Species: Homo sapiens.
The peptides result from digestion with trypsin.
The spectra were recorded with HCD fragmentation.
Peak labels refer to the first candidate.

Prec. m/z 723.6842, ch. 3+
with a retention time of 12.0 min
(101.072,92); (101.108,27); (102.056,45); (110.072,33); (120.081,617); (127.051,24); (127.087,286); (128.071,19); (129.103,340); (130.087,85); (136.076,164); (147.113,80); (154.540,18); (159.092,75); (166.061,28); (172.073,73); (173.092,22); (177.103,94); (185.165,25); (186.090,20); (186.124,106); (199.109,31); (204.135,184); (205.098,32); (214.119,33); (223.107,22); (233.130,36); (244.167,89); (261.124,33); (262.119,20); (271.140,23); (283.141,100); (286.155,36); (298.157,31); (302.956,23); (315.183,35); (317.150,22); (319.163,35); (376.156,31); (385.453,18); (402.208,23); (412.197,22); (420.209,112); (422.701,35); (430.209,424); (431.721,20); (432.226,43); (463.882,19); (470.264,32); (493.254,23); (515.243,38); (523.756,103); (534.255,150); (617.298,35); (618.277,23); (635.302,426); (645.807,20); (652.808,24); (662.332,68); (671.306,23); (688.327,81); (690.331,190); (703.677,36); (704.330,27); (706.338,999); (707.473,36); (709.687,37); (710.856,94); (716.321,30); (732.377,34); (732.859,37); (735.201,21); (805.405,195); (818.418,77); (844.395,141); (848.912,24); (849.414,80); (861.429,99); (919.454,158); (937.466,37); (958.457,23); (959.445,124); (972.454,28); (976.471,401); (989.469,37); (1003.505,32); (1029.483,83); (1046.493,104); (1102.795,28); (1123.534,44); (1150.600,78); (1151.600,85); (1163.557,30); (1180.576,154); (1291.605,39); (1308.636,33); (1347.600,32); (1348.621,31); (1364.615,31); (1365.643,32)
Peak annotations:
101.072	imm(Q)
101.108	a1
120.081	imm(F)
129.103	y1-H2O
130.087	y1-NH3
136.076	imm(Y)
147.113	y1
159.092	imm(W)
172.073	internal GN
173.092	internal AT
177.103	internal GF-CO
186.090	internal QG
186.124	y2-H2O
204.135	y2
205.098	internal GF
214.119	internal NV
233.130	internal PY-CO
261.124	internal PY
262.119	internal GFG
271.140	internal GNV
298.157	b2-NH3
315.183	b2
319.163	y3
402.208	a3
412.197	b3-H2O
420.209	y4
422.701	b6-NH3++
430.209	b3
432.226	internal PYK[Carbamyl]
515.243	b8-NH3++
523.756	b8++
534.255	y5
617.298	y6-H2O
618.277	y6-NH3
635.302	y6
645.807	y13-H2O++
662.332	a5
688.327	y7-H2O
690.331	b5
706.338	y7
805.405	y8
844.395	b6-NH3
861.429	b6
919.454	y9
958.457	y10-H2O
959.445	y10-NH3
972.454	b7-NH3
976.471	y10
1029.483	b8-NH3
1046.493	b8
1123.534	y11
1180.576	y12
1291.605	y13-NH3
1308.636	y13
1347.600	b11-NH3
Best match: KWDPYK[Carbamyl]QGFGNVATNTDGK [firm, 99%]
Modified residues: carbamylation on K6; Elemental formula: C96H141N27O31; Precursor error: +1.0 ppm; Intensity explained: 77%; From protein: Fibrinogen beta chain (FGB, P02675); Residues: 295-313; Organism: Homo sapiens; Order taken from the database: K1-W2, P4-Y5